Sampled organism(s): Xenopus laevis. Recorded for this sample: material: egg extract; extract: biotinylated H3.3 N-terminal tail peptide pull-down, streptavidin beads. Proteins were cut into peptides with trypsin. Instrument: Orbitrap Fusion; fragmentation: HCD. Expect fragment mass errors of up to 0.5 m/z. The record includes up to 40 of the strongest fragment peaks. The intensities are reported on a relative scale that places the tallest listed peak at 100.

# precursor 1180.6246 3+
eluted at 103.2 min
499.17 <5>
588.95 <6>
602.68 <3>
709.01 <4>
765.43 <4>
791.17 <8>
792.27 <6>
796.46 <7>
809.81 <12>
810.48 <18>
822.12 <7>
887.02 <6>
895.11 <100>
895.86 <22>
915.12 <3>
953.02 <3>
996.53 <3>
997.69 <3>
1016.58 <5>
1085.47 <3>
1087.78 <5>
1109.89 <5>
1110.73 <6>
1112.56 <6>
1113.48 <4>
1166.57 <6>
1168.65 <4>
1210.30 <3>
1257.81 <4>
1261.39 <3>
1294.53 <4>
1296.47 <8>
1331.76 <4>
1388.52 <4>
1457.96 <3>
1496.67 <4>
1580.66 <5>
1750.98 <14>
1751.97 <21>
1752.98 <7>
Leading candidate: GMPTYSQLAATSLLSQQYAASLGLAGYPSIPVRK - probable
Chemical formula: C159H255N41O48S
Mass error: +0.7 ppm
Explained intensity: 16%
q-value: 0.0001
Species: Xenopus laevis
Peak identities:
499.17: y4+
765.43: b7+
796.46: y7+
1016.58: y9+
1087.78: y10+
1166.57: y22++
1210.30: y23++
1257.81: y12+
1296.47: y25++
1331.76: y26++
1388.52: y27++
1457.96: y14+